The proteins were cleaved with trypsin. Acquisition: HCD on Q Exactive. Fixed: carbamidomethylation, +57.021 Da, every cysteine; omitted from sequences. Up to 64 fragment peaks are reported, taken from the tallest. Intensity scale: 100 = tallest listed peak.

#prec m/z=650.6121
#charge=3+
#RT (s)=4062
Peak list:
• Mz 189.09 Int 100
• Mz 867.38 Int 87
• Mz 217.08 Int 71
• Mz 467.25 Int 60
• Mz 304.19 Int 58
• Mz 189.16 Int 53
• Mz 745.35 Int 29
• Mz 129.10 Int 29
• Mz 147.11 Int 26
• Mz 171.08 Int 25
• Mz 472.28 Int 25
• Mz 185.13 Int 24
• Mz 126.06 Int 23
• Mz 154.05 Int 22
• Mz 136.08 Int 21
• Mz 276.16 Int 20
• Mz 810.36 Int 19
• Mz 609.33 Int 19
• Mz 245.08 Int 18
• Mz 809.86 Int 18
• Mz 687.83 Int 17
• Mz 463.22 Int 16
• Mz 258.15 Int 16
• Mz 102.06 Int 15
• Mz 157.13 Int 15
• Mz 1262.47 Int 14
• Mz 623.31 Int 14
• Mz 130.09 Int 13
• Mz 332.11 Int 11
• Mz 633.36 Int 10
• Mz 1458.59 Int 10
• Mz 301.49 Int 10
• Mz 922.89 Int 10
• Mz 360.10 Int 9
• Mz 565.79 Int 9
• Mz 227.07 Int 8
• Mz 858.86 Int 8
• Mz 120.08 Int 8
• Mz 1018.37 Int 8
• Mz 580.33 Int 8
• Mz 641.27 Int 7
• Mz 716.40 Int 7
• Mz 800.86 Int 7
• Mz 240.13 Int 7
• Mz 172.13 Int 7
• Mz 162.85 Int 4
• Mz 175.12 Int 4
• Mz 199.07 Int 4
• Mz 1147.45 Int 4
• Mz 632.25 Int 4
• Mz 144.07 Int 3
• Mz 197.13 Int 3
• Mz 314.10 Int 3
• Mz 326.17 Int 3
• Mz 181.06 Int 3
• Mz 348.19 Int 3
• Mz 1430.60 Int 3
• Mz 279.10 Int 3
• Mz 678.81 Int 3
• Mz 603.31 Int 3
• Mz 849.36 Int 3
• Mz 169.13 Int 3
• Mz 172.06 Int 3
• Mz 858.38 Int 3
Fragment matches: 147.11: y1, 276.16: y2, 472.28: y4, 716.40: y6, 565.79: y9++, 623.31: y10++, 687.83: y11++, 745.35: y12++, 809.86: y13++, 867.38: y14++, 217.08: b2, 332.11: b3, 129.10: y1-H2O, 130.09: y1-NH3, 258.15: y2-H2O, 800.86: y13-H2O++, 858.38: y14-H2O++, 858.86: y14-NH3++, 922.89: y15-H2O++, 199.07: b2-H2O, 314.10: b3-H2O, 189.09: a2, 169.13: internal PV-CO, 197.13: internal PV, 227.07: internal ED-H2O, 245.08: internal ED, 326.17: internal PVE, 360.10: internal DED, 102.06: imm. E, 120.08: imm. F, 810.36: y13++ isotope
Candidate: SEDEDEDEERPFPVEK (99%)
Chemical formula: C81H120N20O36; Mass error: -1.5 ppm; Measured neutral mass: 1948.814 Da; Order taken from the database: S1-E2, E8-R10, P11-F12, P13-V14